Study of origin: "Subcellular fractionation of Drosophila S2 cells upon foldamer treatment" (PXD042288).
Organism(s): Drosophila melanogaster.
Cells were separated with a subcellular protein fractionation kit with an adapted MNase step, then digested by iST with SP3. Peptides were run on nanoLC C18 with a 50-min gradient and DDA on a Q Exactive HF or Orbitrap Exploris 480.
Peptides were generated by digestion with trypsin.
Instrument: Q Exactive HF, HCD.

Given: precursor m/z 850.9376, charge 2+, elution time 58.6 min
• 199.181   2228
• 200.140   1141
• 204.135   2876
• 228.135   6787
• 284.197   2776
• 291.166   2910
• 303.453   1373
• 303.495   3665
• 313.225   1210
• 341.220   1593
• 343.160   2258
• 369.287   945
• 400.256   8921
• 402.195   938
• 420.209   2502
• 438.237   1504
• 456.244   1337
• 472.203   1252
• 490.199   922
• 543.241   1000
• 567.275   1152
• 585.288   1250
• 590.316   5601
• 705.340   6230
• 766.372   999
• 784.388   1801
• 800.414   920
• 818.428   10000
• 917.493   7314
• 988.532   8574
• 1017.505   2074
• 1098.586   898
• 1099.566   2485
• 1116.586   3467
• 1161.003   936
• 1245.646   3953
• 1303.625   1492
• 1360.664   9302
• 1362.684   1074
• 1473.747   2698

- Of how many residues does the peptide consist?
  17 residues.

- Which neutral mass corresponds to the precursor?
  In daltons, 1699.861, from (m/z − 1.00728) × 2.

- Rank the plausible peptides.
  GGIIDEQAVLDGLESGK
Probability: 99%
Other possibilities: none

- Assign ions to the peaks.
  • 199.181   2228 ?
• 200.140   1141 a(3)
• 204.135   2876 y(2)
• 228.135   6787 b(3)
• 284.197   2776 internal GII
• 291.166   2910 y(3)
• 303.453   1373 ?
• 303.495   3665 ?
• 313.225   1210 a(4)
• 341.220   1593 b(4)
• 343.160   2258 ?
• 369.287   945 ?
• 400.256   8921 ?
• 402.195   938 y(4)-H2O
• 420.209   2502 y(4)
• 438.237   1504 b(5)-H2O
• 456.244   1337 b(5)
• 472.203   1252 ?
• 490.199   922 ?
• 543.241   1000 ?
• 567.275   1152 b(6)-H2O
• 585.288   1250 b(6)
• 590.316   5601 y(6)
• 705.340   6230 y(7)
• 766.372   999 b(8)-H2O
• 784.388   1801 b(8)
• 800.414   920 y(8)-H2O
• 818.428   10000 y(8)
• 917.493   7314 y(9)
• 988.532   8574 y(10)
• 1017.505   2074 ?
• 1098.586   898 y(11)-H2O
• 1099.566   2485 y(11)-NH3
• 1116.586   3467 y(11)
• 1161.003   936 ?
• 1245.646   3953 y(12)
• 1303.625   1492 ?
• 1360.664   9302 y(13)
• 1362.684   1074 ?
• 1473.747   2698 y(14)